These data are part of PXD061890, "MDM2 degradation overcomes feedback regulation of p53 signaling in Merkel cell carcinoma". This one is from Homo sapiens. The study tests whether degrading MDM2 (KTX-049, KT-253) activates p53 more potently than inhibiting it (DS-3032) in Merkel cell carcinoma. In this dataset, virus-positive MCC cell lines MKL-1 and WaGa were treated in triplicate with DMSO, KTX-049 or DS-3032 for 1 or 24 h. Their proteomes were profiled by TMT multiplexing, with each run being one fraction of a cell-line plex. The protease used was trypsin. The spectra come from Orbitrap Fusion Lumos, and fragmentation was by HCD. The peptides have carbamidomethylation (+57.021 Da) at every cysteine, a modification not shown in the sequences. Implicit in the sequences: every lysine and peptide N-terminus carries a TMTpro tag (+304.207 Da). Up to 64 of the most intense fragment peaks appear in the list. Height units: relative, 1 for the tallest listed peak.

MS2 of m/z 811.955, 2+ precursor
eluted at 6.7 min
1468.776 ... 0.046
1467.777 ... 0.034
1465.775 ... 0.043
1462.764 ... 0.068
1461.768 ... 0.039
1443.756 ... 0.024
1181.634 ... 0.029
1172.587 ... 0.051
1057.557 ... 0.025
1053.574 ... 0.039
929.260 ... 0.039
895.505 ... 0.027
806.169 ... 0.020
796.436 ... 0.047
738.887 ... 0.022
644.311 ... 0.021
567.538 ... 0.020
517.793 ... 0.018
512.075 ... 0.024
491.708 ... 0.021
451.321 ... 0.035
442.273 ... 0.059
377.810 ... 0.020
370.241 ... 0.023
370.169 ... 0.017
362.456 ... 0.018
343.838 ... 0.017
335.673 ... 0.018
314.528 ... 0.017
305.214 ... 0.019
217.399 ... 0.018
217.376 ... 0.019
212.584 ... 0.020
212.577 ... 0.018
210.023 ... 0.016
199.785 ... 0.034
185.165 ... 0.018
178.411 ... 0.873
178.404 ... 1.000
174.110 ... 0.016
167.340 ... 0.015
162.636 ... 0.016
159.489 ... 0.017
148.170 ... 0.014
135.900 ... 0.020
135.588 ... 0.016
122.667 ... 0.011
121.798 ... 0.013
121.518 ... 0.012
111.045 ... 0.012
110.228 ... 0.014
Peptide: HQGTVTEDK [90%]
Mods: only the fixed ones; Formula: C57[13C]14H117N15[15N]4O23; From protein: SWI/SNF complex subunit SMARCC2 (SMARCC2, Q8TAQ2); Organism: Homo sapiens
What each peak is: {"305.214": "intact tag", "442.273": "b1", "451.321": "y1", "796.436": "y4", "895.505": "y5", "1053.574": "y7", "1057.557": "b7", "1172.587": "b8", "1181.634": "y8"}